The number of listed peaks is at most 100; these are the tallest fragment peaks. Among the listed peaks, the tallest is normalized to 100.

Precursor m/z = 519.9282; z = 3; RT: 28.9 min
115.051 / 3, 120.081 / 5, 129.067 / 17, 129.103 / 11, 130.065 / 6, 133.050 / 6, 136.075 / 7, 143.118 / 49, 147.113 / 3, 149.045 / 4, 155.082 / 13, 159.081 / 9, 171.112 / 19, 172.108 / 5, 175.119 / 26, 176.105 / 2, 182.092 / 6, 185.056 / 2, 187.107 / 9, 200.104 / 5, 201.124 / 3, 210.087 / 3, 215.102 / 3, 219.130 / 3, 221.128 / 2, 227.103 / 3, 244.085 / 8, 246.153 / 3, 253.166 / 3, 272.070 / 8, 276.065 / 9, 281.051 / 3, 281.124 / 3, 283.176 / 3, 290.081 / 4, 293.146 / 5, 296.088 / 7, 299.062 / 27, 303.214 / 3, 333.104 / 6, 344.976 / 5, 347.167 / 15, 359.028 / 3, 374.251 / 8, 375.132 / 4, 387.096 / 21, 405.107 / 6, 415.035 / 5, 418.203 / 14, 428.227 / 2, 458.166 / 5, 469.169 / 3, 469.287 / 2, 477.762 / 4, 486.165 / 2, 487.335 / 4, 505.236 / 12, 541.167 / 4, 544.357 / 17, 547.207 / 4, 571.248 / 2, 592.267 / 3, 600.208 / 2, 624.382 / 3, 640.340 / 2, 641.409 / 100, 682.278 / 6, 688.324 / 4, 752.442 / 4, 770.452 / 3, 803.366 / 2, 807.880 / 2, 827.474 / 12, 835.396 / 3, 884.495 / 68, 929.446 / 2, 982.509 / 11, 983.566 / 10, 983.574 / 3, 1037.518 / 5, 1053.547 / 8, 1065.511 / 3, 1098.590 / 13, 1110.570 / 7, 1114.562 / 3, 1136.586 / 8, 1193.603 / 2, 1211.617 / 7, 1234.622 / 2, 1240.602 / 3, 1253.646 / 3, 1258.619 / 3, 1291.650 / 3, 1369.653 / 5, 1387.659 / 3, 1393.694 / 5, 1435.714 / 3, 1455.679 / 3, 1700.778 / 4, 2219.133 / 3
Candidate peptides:
* AVEC[Carbamidomethyl]DVGGEPGLAKR (prob. 0.99)
Modifications: carbamidomethylation on C4
Chemical formula: C64H108N20O23S
Calculated mass: 1556.7617 Da
Intensity explained: 54%
Neutral mass: 1556.763 Da
Order not shown by the fragments: A1-V2
Peak labels:
115.051	internal GG
143.118	a2
155.082	internal PG
171.112	b2
175.119	y1
187.107	internal DV-CO
215.102	internal DV
227.103	internal EP
272.070	internal EC[Carbamidomethyl]-H2O
276.065	internal C[Carbamidomethyl]D
290.081	internal EC[Carbamidomethyl]
303.214	y2
374.251	y3
375.132	internal C[Carbamidomethyl]DV
387.096	internal EC[Carbamidomethyl]D-H2O
405.107	internal EC[Carbamidomethyl]D
487.335	y4
544.357	y5
624.382	y6-NH3
641.409	y6
752.442	y7-H2O
770.452	y7
827.474	y8
884.495	y9
983.566	y10
1098.590	y11
1240.602	y12-H2O
1258.619	y12
1369.653	y13-H2O
1387.659	y13

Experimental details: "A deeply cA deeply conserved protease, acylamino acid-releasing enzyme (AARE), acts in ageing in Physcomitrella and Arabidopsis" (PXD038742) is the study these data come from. Cleavage enzyme: trypsin. What were the spectra measured on? Q Exactive.